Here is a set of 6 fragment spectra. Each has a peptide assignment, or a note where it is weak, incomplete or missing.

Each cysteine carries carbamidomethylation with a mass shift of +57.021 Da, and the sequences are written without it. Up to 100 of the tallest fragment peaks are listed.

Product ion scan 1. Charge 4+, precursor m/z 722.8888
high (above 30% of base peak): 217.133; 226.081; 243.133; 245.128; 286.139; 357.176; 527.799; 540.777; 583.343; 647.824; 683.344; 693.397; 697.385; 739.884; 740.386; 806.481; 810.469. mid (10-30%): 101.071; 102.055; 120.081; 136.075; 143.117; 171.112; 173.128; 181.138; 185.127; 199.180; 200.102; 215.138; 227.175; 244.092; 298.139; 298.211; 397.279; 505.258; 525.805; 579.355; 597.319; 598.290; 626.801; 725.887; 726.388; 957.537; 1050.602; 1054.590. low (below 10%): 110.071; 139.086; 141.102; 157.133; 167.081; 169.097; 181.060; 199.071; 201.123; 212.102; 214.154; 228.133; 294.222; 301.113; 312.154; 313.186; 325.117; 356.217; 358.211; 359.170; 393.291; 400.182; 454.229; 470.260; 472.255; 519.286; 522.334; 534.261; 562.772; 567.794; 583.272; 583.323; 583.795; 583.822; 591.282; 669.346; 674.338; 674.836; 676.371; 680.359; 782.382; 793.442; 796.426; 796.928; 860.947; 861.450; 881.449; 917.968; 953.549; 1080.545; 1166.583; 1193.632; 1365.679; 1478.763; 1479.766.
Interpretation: QGGGGAGGSAAARARAGGLGGGSVPARARGAPAAA
Certainty: toss-up
What each peak is: 796.928 (y19++), 1050.602 (y24-H2O++), 1193.632 (y28-H2O++), 226.081 (b3-NH3), 782.382 (b20-NH3++), 101.071 (a1)

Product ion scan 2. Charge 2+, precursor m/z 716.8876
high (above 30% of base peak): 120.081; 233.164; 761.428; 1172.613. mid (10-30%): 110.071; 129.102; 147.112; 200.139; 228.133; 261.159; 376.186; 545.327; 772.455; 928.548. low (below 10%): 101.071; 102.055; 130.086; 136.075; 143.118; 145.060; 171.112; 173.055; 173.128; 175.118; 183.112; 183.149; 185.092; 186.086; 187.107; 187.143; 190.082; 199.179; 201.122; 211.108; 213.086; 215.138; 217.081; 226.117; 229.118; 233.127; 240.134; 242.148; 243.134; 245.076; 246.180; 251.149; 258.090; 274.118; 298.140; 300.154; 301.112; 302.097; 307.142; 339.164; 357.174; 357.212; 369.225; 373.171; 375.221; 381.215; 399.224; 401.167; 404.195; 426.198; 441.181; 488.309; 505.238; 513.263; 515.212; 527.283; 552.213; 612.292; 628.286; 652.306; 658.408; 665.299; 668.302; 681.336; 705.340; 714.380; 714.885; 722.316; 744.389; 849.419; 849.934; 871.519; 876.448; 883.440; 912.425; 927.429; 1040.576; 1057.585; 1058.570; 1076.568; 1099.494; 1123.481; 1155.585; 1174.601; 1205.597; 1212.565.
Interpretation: FIDEGVNIGLEVK
Certainty: near certain
Mass error: -0.2 ppm; Bond coverage: 11 of 12; From protein: Serine hydroxymethyltransferase, mitochondrial (SHMT2, P34897); Residues: 447-459
What each peak is: 147.112 (y1), 246.180 (y2), 375.221 (y3), 488.309 (y4), 545.327 (y5), 658.408 (y6), 772.455 (y7), 871.519 (y8), 928.548 (y9), 1057.585 (y10), 1172.613 (y11), 261.159 (b2), 376.186 (b3), 129.102 (y1-H2O), 130.086 (y1-NH3), 357.212 (y3-H2O), 1155.585 (y11-NH3), 233.164 (a2), 143.118 (int IG-CO), 171.112 (int IG), 200.139 (int NI-CO), 201.122 (int ID-CO), 215.138 (int LE-CO), 217.081 (int DE-CO), 228.133 (int NI), 229.118 (int ID), 243.134 (int LE), 245.076 (int DE), 300.154 (int GLE), 302.097 (int DEG), 399.224 (int GLEV), 401.167 (int DEGV), 102.055 (immonium E), 120.081 (immonium F)

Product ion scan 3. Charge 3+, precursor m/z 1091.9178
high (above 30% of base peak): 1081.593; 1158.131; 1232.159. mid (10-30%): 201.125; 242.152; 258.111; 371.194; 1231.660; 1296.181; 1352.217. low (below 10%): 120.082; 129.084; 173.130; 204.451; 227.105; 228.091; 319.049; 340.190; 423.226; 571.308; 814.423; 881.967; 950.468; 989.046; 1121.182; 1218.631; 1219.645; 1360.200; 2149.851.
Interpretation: [Acetyl]-AKSIIQEFPEITILTTEVHPVAPTHFGQK
Certainty: very likely
Mass error: -4.0 ppm; Bond coverage: 8 of 28; From protein: Uracil phosphoribosyltransferase homolog (UPRT, Q96BW1); Residues: 276-304
What each peak is: 814.423 (y7), 1081.593 (y10), 1218.631 (y11), 1158.131 (y21++), 1231.660 (y22++), 1296.181 (y23++), 1360.200 (y24++), 242.152 (b2), 173.130 (int SI-CO), 201.125 (int SI), 227.105 (int PE), 258.111 (int QE), 340.190 (int PEI), 371.194 (int IQE), 120.082 (immonium F), 1219.645 (y11 isotope), 1232.159 (y22++ isotope)

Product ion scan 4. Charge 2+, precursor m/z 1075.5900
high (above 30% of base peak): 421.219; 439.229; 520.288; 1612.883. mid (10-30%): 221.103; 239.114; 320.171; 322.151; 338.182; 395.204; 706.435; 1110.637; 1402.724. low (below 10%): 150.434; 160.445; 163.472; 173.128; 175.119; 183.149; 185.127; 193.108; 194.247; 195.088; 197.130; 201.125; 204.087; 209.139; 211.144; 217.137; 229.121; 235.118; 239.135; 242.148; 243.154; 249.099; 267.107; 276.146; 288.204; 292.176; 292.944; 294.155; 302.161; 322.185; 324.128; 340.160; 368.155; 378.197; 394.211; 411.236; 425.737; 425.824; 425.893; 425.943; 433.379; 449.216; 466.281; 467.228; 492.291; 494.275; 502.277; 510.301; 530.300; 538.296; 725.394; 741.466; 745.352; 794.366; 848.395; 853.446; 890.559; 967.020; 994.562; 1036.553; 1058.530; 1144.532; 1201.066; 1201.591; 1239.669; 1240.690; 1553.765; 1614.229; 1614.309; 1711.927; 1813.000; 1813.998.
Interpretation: VTHTVPIYEGYALPHAILR
Certainty: near certain
Mass error: -1.4 ppm; Bond coverage: 11 of 18
What each peak is: 175.119 (y1), 288.204 (y2), 706.435 (y6), 890.559 (y8), 1110.637 (y10), 1239.669 (y11), 1402.724 (y12), 1612.883 (y14), 1711.927 (y15), 1813.000 (y16), 201.125 (b2), 338.182 (b3), 439.229 (b4), 538.296 (b5), 967.020 (y17-NH3++), 320.171 (b3-H2O), 421.219 (b4-H2O), 520.288 (b5-H2O), 173.128 (a2), 411.236 (a4), 510.301 (a5), 183.149 (int PI-CO), 185.127 (int AL), 197.130 (int VP), 211.144 (int PI), 221.103 (int TH-H2O), 235.118 (int PH), 239.114 (int TH), 322.151 (int THT-H2O), 322.185 (int HAI), 340.160 (int THT), 1813.998 (y16 isotope)

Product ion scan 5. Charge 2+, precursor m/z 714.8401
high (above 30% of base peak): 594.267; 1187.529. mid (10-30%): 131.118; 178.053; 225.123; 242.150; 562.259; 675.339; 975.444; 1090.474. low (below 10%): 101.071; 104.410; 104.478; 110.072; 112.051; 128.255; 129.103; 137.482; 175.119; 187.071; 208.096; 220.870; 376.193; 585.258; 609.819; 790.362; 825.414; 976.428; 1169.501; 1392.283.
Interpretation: LQPN[Deamidated]GQDLGENSR
Certainty: very likely
Mass error: +1.1 ppm; Bond coverage: 8 of 12; From protein: Nardilysin (NRDC, O43847); Residues: 65-77
What each peak is: 175.119 (y1), 376.193 (y3), 562.259 (y5), 675.339 (y6), 790.362 (y7), 975.444 (y9), 1090.474 (y10), 1187.529 (y11), 594.267 (y11++), 242.150 (b2), 585.258 (y11-H2O++), 225.123 (b2-NH3), 187.071 (int GE), 101.071 (immonium Q)

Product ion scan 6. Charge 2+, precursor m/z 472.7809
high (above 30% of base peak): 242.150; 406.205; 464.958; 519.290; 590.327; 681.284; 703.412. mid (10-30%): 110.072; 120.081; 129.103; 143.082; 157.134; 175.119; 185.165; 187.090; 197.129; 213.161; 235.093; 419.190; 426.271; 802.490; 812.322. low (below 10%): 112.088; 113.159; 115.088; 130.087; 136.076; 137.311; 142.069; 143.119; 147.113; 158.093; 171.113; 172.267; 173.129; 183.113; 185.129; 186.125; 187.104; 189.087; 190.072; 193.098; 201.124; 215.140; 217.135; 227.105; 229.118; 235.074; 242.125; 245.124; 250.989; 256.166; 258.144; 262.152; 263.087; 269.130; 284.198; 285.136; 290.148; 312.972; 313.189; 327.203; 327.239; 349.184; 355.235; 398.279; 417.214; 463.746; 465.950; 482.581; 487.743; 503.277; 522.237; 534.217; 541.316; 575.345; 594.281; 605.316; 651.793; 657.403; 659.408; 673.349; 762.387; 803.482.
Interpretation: AAVLAIGSSR
Certainty: near certain
Mass error: +2.3 ppm; Bond coverage: 8 of 9; From protein: E3 ubiquitin-protein ligase UBR4 (UBR4, Q5T4S7); Residues: 1199-1208
What each peak is: 175.119 (y1), 262.152 (y2), 349.184 (y3), 406.205 (y4), 519.290 (y5), 590.327 (y6), 703.412 (y7), 143.082 (b2), 242.150 (b3), 355.235 (b4), 426.271 (b5), 158.093 (y1-NH3), 245.124 (y2-NH3), 115.088 (a2), 327.239 (a4), 398.279 (a5), 143.119 (int AV-CO), 157.134 (int LA-CO), 171.113 (int AV), 185.129 (int LA), 185.165 (int VL-CO), 213.161 (int VL), 258.144 (int IGS), 284.198 (int AVL), 112.088 (immonium R-NH3)
Likely interfering peptide: MMFDEDR, charge 2, m/z 472.19; its peaks: 263.087 (b2), 290.148 (y2), 419.190 (y3), 534.217 (y4), 681.284 (y5), 812.322 (y6)

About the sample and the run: The sample under study is from Homo sapiens. Fragmentation was done with HCD.